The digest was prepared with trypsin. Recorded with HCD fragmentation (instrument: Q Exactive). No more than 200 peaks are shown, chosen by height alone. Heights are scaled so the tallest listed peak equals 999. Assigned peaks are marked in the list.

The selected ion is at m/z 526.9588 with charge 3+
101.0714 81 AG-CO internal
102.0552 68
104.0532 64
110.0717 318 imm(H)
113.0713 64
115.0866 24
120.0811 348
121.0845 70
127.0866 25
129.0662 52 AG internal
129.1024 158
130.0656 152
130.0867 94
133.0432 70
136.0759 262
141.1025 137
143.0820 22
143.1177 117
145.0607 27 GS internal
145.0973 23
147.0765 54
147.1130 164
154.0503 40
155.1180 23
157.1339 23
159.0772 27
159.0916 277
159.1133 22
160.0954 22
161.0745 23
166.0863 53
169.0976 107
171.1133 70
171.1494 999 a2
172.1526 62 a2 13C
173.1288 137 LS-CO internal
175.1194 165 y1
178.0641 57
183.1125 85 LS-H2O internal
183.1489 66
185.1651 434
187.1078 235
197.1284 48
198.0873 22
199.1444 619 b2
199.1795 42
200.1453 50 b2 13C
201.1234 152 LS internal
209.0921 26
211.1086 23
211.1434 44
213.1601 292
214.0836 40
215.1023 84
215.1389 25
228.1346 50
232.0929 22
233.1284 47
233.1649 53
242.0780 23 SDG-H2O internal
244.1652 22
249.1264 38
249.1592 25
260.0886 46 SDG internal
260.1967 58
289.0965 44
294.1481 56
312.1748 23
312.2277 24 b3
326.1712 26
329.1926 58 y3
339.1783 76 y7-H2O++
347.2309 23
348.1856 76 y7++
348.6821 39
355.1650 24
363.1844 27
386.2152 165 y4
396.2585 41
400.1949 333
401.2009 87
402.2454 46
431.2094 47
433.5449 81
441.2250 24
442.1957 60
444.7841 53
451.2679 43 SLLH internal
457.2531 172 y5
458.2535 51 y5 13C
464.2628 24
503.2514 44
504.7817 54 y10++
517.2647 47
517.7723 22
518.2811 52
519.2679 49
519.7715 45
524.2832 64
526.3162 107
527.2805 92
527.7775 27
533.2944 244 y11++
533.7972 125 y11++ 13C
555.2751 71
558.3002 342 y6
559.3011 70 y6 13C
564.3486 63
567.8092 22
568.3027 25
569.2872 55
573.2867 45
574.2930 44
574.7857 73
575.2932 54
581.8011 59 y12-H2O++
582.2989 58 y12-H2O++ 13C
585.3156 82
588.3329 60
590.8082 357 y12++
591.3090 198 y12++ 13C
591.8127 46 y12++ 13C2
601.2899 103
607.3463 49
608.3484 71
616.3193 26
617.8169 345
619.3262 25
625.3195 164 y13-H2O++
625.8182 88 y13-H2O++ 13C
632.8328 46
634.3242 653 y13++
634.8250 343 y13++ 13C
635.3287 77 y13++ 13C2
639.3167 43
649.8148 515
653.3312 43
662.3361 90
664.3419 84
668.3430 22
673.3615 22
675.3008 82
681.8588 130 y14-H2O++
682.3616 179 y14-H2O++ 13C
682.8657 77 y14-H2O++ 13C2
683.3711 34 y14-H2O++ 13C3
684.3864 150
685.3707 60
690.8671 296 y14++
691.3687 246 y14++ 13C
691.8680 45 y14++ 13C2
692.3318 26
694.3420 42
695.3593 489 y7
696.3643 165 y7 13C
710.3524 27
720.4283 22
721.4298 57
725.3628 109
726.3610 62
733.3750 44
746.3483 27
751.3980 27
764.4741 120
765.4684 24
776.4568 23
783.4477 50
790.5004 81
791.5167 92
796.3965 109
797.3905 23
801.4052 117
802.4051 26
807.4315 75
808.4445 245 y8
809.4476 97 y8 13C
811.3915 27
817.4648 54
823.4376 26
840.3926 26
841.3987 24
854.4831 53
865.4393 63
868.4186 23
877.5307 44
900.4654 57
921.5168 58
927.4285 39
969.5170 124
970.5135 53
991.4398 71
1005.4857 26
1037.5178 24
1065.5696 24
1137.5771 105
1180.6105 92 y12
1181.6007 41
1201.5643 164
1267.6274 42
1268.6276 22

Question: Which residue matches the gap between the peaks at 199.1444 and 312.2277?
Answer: A gap of 113.0833 fits leucine or isoleucine (L/I), residue mass 113.0841.

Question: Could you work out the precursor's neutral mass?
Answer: A neutral mass of 1577.855 Da follows from (m/z − 1.00728) × 3.

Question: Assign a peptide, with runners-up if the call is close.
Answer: {"VVLSDGSLLHTAGPGR": "99%"}
Another precursor seems to contribute: VLAPPINMESVHM[Oxidation]K, charge 3, m/z 527.94; its peaks: y1 at 147.1130 | b2 at 213.1601 | y2 at 294.1481 | y3 at 431.2094 | y6 at 746.3483 | y8 at 991.4398 | y10 at 1201.5643